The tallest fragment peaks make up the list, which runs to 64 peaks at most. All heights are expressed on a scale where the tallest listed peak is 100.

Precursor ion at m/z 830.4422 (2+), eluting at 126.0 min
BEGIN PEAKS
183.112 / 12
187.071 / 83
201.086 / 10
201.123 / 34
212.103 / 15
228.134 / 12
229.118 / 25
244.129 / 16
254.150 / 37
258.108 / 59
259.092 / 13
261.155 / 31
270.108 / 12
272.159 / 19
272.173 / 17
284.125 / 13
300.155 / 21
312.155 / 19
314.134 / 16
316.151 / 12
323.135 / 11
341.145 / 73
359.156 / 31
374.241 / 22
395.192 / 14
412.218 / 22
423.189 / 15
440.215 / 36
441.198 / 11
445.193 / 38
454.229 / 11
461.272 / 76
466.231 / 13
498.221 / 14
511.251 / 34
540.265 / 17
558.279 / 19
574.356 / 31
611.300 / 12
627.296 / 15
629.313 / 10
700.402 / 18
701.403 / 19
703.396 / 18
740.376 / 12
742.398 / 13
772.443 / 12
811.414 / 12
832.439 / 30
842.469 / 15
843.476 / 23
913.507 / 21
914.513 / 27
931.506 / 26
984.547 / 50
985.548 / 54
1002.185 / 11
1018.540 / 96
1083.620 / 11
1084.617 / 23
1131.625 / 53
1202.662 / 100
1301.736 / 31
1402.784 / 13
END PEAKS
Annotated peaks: y2 261.155, y3 374.241, y4 461.272, y5 574.356, y6 703.396, y7 832.439, y8 931.506, y9 1018.540, y10 1131.625, y11 1202.662, y12 1301.736, y13 1402.784, b2 187.071, b3 258.108, b4 359.156, y2-NH3 244.129, b4-H2O 341.145, b5-H2O 440.215, b6-H2O 511.251, int TV-H2O 183.112, int EA 201.086, int TV 201.123, int LN 228.134, int ATV-H2O 254.150, int EE 259.092, int ATV 272.159, int SVE 316.151, int SVEE 445.193
ID: GEATVAISVEEISLNK (confidence 99%)
Modified residues: none
Molecular formula: C71H122N18O27
Monoisotopic mass: 1658.8727 Da
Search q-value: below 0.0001
Protein: Large ribosomal subunit protein bL25 (rplY, Q8KCQ1)
Protein positions: 35-50
Residues whose order the peaks leave open: G1-E2, N15-K16
Probably co-isolated: DLAM[Oxidation]QVAAAAPIEVSR (2+), giving b2 229.118, b3 300.155, y6 700.402, y8 842.469, y9 913.507, y10 984.547, y11 1083.620

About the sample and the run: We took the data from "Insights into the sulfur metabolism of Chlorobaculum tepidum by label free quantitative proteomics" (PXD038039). The sample is from Chlorobaculum tepidum TLS. Experimental condition: material: whole cell lysate; time: 20 hours post incubation. Proteins were subjected to digestion with trypsin. Fragmentation method: HCD.